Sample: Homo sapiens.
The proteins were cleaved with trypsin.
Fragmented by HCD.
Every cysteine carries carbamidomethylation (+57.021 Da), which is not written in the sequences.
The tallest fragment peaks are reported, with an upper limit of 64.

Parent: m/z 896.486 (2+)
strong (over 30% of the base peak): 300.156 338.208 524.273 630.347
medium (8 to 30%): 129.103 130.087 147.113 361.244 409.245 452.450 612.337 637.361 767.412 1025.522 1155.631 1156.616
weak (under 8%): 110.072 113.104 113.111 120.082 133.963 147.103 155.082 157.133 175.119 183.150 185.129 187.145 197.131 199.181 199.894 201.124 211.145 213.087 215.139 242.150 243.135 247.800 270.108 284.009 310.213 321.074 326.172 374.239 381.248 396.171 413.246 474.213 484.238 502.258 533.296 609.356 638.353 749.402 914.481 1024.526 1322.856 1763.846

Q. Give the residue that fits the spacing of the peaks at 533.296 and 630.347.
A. Delta = 97.051; match: proline (P) (residue mass 97.053).

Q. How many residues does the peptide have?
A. Peptide length = 16 residues.

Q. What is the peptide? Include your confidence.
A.
- [Gln->pyro-Glu]-QLLADIIQFHPGDTLK (0.99)

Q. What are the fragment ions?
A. {"147.11": "y1", "361.24": "y3", "533.30": "y5", "630.35": "y6", "767.41": "y7", "914.48": "y8", "1155.63": "y10", "338.21": "b3", "409.25": "b4", "524.27": "b5", "637.36": "b6", "129.10": "y1-18", "130.09": "y1-17", "612.34": "y6-18", "749.40": "y7-18", "1024.53": "y9-18", "1025.52": "y9-17", "197.13": "a2", "310.21": "a3", "381.25": "a4", "155.08": "int(PG)", "157.13": "int(LA-28)", "185.13": "int(LA)", "187.15": "int(TL-28)", "215.14": "int(TL)", "242.15": "int(IQ)", "270.11": "int(PGD)", "300.16": "int(LAD)", "110.07": "imm H", "120.08": "imm F"}

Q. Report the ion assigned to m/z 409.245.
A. The peak at m/z 409.245 belongs to b4, i.e. the first 4 residues (QLLA), charge 1+.